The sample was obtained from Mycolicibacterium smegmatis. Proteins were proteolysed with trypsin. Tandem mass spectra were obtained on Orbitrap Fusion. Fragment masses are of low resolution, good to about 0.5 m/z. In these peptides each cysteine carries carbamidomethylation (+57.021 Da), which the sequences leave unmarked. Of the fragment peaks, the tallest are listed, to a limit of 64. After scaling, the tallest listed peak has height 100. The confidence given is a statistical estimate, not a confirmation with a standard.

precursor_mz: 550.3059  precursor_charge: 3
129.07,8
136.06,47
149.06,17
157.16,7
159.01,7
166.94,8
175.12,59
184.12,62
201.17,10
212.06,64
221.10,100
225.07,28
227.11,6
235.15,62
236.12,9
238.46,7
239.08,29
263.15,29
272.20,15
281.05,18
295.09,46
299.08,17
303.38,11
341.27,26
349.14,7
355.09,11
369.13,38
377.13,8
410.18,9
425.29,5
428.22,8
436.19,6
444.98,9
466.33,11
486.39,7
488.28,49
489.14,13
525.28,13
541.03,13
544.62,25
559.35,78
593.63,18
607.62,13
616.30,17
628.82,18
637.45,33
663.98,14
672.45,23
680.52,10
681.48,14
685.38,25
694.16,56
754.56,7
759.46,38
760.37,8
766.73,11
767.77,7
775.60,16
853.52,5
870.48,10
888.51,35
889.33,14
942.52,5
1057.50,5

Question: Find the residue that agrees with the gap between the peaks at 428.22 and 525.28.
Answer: The gap amounts to 97.06; the matching residue is proline (P) at residue mass 97.05.

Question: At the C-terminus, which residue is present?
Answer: Arginine, symbol R.

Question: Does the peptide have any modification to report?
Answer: No, there is none to report.

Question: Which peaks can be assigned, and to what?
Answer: 175.12 [y(1) +R] | 428.22 [y(3) +PR] | 525.28 [y(4) +P] | 681.48 [y(5) +R] | 341.27 [y(5)^2+] | 637.45 [y(11)^2+] | 425.29 [y(11)^3+] | 694.16 [y(12)^2+ +L] | 775.60 [y(13)^2+ +Y] | 263.15 [b(2) +VY] | 853.52 [b(8)] | 157.16 [y(1)-18] | 410.18 [y(3)-18] | 235.15 [a(2)] | 136.06 [imm. Y]

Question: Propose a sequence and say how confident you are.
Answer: VYLSVGPHDRPPRR
Match confidence: 0.99